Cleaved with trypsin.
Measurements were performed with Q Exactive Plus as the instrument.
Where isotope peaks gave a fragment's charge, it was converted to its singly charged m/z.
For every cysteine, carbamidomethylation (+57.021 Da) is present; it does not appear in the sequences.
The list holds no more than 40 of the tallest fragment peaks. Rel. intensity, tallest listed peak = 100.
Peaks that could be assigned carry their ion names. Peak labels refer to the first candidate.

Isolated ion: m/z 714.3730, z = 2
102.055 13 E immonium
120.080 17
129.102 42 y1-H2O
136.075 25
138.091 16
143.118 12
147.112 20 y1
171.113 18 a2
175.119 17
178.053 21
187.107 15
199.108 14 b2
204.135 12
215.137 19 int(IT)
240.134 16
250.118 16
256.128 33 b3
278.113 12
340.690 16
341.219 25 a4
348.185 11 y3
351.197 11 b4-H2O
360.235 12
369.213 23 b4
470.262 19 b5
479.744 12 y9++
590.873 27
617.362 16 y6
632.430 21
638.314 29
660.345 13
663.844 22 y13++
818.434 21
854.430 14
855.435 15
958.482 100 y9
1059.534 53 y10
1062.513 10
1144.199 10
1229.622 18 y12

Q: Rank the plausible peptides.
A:
  TPGITPEDVGINSK	near certain

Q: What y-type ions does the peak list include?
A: y1, y3, y6, y9, y10, y12 and y13.